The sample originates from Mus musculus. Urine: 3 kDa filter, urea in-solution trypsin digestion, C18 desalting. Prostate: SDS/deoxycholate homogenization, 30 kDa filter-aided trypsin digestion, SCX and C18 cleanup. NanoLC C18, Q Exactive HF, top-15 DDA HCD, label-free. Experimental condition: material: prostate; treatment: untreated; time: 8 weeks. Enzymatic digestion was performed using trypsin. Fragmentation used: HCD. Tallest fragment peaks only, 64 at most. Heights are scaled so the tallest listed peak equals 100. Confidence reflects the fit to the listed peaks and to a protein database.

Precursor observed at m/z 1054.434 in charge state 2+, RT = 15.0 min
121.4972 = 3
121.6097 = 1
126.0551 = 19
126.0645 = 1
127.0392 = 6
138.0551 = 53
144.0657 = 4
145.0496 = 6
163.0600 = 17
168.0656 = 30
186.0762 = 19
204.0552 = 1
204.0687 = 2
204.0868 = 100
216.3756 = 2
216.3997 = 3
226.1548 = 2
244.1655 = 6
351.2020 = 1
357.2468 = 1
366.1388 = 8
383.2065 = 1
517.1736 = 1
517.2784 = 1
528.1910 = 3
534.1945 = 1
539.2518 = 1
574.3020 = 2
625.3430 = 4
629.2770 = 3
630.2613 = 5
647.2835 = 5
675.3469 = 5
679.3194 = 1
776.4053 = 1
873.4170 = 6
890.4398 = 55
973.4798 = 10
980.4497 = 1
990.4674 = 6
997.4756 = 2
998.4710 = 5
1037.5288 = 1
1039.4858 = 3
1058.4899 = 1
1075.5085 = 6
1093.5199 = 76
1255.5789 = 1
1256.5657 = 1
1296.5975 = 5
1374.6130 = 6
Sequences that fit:
* N[Glycan:HexNAc2Hex5]TTGC[Carbamidomethyl]LPK via the M+1 peak (0.90)
Chemical formula: C82H139N13O48S; Backbone bonds with an ion: 6 of 7; Protein match: Mucin-2 (Fcgbpl1, E9PVG8); Location: 421-428; Species: Mus musculus
Fragment ions:
mz,ion
204.0868,ox HexNAc
1093.5199,Y1
890.4398,Y0
138.0551,ox HexNAc fragment
168.0656,ox HexNAc-2H2O
186.0762,ox HexNAc-H2O
366.1388,ox HexHexNAc
244.1655,y2
675.3469,y6
630.2613,b6-NH3
1296.5975,Y2
647.2835,b6
144.0657,ox HexNAc fragment
629.2770,b6-H2O
528.1910,ox Hex2HexNAc
574.3020,y5
226.1548,y2-H2O
357.2468,y3
517.1736,b5-NH3
776.4053,y7
517.2784,y4
534.1945,b5